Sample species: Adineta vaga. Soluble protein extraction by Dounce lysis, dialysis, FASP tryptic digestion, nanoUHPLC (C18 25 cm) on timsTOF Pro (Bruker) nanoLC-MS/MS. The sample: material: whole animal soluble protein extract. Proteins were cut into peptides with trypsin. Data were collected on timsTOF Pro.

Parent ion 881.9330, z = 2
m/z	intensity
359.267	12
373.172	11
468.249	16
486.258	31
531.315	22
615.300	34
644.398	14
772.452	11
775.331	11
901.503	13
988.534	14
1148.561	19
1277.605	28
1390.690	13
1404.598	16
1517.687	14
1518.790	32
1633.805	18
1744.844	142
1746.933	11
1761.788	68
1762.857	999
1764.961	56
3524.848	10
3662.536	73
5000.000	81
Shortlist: {"EDKLEC(cam)SEQLGDLVK": 0.99}
Calculated mass: 1761.8455 Da
Precursor mass error: +3.4 ppm
Bonds covered: 12 of 14
Measured neutral mass: 1761.851 Da
Order not shown by the fragments: G11-D12, V14-K15
Matched peaks: [(1762.857, "p+"), (615.300, "b5+"), (1518.790, "y13+"), (486.258, "b4+"), (1277.605, "y11+"), (531.315, "y5+"), (1148.561, "y10+"), (1633.805, "y14+"), (468.249, "b4-H2O+"), (1404.598, "b12+"), (988.534, "y9+"), (1517.687, "b13+"), (644.398, "y6+"), (1390.690, "y12+"), (901.503, "y8+"), (359.267, "y3+"), (772.452, "y7+"), (373.172, "b3+"), (775.331, "b6+")]